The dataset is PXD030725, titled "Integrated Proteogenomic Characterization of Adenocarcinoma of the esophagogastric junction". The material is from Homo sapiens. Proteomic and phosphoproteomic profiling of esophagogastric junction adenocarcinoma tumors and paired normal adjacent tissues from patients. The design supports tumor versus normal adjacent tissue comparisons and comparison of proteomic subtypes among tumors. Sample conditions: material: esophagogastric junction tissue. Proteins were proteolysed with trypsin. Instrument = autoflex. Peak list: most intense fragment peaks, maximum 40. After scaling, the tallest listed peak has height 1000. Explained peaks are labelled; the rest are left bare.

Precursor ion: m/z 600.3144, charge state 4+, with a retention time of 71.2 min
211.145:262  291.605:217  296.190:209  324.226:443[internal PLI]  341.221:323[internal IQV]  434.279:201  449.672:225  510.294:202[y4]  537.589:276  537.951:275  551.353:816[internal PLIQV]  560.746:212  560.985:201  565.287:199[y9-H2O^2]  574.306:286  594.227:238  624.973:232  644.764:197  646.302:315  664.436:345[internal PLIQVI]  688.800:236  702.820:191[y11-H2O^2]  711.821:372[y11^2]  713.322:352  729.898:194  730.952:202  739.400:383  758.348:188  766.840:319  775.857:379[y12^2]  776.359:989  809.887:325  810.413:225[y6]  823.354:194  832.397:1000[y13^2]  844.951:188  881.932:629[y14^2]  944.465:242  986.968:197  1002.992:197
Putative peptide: LAPLIQVIQDC[+57.0215]SHLYHYTVK, good
Modified residues: carbamidomethylation on C11 | Elemental formula: C110H172N28O30S | Theoretical neutral mass: 2397.2515 Da | Precursor error: -9.6 ppm | From protein: Huntingtin-interacting protein 1-related protein (HIP1R, O75146) | Position in protein: 213-232 | Protein's organism: Homo sapiens | Measured neutral mass: 2397.228 Da